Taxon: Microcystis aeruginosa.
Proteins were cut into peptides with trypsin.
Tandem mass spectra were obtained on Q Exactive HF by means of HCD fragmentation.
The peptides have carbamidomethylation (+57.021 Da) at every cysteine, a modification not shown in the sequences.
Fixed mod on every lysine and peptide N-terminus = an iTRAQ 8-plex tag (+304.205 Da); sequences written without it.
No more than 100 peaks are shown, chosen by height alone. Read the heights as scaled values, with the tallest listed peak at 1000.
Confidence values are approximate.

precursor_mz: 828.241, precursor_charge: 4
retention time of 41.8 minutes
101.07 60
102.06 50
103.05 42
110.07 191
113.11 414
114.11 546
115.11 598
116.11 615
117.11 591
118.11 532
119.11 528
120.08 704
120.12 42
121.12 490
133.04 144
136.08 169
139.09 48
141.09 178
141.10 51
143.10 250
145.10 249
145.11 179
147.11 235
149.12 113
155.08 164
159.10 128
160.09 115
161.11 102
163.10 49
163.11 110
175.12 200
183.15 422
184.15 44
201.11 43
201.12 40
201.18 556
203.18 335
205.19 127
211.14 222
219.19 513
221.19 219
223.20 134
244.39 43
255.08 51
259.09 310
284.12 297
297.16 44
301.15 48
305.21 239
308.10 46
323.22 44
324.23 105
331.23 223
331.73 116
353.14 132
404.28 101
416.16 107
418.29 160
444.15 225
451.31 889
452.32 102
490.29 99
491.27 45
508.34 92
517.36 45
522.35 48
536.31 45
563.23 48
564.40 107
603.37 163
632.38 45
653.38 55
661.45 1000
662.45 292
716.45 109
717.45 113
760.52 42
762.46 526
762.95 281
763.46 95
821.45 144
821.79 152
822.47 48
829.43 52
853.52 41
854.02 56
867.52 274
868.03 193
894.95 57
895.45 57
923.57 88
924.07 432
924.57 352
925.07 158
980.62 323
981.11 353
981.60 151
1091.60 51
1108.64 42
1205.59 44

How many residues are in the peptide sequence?
21 residues in total.

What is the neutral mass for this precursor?
Take the m/z, subtract 1.00728, multiply what remains by 4, and you get 3308.935 Da.

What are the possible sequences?
  GQLIFNNKPILLPGECFVPIK: 99%

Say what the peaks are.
{"451.31": "y(1)+", "564.40": "y(2)+", "661.45": "y(3)+", "331.23": "y(3)++", "760.52": "y(4)+", "490.29": "b(2)+", "603.37": "b(3)+", "716.45": "b(4)+", "1091.60": "b(7)+", "762.46": "b(8)++", "867.52": "b(10)++", "924.07": "b(11)++", "980.62": "b(12)++", "284.12": "int PGE", "324.23": "int PIL", "444.15": "int PGEC", "101.07": "imm(Q)", "102.06": "imm(E)", "133.04": "imm(C(cam))", "305.21": "cleaved tag", "113.11": "reporter", "114.11": "reporter", "115.11": "reporter", "116.11": "reporter", "117.11": "reporter", "118.11": "reporter", "119.11": "reporter", "120.12": "reporter", "121.12": "reporter", "331.73": "y(3)++ M+1", "452.32": "y(1)+ M+1", "662.45": "y(3)+ M+1", "868.03": "b(10)++ M+1", "924.57": "b(11)++ M+1", "981.11": "b(12)++ M+1"}

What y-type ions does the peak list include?
y1, y2, y3 and y4.

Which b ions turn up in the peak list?
b2, b3, b4, b7, b8, b10, b11 and b12.

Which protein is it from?
Uncharacterized protein (MAE_00220, B0JFP9), residues 59 to 79.

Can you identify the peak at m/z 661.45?
m/z: 661.45 | Ion: y(3)+ | Description: the last 3 residues (PIK), charge 1+